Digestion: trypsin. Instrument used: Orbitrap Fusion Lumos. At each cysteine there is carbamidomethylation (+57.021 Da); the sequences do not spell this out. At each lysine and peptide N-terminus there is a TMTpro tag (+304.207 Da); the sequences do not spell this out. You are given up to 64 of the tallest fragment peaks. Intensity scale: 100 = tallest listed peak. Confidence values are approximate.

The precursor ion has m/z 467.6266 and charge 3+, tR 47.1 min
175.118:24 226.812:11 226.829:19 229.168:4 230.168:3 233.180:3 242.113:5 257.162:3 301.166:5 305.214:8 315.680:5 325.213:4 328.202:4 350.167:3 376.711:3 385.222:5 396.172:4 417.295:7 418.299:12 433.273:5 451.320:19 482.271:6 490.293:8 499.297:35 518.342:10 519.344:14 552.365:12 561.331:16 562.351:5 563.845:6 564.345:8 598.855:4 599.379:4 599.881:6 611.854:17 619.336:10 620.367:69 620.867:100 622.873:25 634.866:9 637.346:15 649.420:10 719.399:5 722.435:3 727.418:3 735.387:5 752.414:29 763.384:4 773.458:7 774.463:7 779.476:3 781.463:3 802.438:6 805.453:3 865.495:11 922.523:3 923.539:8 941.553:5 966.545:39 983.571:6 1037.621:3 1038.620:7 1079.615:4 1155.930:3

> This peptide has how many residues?
A total of 9 residues.

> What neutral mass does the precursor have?
M = (m/z − 1.00728) × 3 = 1399.858 Da.

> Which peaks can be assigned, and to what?
175.118,y1
499.297,y4
328.202,y5(2+)
385.222,y6(2+)
983.571,y8
418.299,b1
519.344,b2
564.345,b7(2+)
257.162,y2-NH3
482.271,y4-NH3
752.414,y6-NH3
376.711,y6-NH3(2+)
865.495,y7-NH3
966.545,y8-NH3
305.214,cleaved tag

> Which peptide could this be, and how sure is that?
ITINRPQVR
Estimated probability: 99%
Not ruled out: none

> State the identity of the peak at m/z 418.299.
The ion observed at m/z 418.299 is b1. It represents the first residue (I), charge 1+.

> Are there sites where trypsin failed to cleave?
No.

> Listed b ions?
b1, b2 and b7.